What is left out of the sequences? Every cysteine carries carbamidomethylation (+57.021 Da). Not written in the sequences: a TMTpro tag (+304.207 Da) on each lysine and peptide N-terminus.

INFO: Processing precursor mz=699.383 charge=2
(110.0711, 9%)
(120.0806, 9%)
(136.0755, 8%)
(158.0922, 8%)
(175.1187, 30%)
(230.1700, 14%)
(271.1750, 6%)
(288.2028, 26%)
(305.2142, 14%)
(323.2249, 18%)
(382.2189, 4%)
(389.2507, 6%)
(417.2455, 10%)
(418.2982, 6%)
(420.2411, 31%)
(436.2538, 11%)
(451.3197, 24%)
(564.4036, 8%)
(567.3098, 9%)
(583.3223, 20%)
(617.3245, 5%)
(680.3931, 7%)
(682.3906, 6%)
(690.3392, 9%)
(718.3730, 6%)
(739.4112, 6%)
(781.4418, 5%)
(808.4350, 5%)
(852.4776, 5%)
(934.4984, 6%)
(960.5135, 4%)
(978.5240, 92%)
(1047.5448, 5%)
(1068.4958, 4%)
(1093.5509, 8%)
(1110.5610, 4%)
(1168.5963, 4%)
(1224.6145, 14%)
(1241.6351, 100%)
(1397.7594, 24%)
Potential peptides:
- N(deam)FITAEELR 99%
PTMs: deamidation on N1 | Chemical formula: C56[13C]7H101N13[15N]2O20 | Share of listed intensity explained: 50% | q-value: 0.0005 | Source protein: Alpha-actinin-4 (Actn4, P57780) | Protein positions: 861-869 | Observed mass: 1396.751 Da | Order not shown by the fragments: none
Assignments:
(110.0711, 9%) none
(120.0806, 9%) F immonium
(136.0755, 8%) none
(158.0922, 8%) y1-NH3+
(175.1187, 30%) y1+
(230.1700, 14%) none
(271.1750, 6%) y2-NH3+
(288.2028, 26%) y2+
(305.2142, 14%) tag ion
(323.2249, 18%) none
(382.2189, 4%) none
(389.2507, 6%) none
(417.2455, 10%) y3+
(418.2982, 6%) none
(420.2411, 31%) b1+
(436.2538, 11%) none
(451.3197, 24%) none
(564.4036, 8%) none
(567.3098, 9%) b2+
(583.3223, 20%) none
(617.3245, 5%) y5+
(680.3931, 7%) b3+
(682.3906, 6%) none
(690.3392, 9%) none
(718.3730, 6%) y6+
(739.4112, 6%) none
(781.4418, 5%) b4+
(808.4350, 5%) none
(852.4776, 5%) b5+
(934.4984, 6%) none
(960.5135, 4%) y8-H2O+
(978.5240, 92%) y8+
(1047.5448, 5%) none
(1068.4958, 4%) none
(1093.5509, 8%) none
(1110.5610, 4%) b7+
(1168.5963, 4%) none
(1224.6145, 14%) none
(1241.6351, 100%) none
(1397.7594, 24%) p+

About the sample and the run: The sample is from Mus musculus. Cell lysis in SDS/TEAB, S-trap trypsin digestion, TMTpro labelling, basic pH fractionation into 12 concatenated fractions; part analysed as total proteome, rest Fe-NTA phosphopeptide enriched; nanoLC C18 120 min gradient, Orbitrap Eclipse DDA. The sample: material: chondrocytes; extract: total protein (unenriched); fraction: 06. Proteins were digested with trypsin.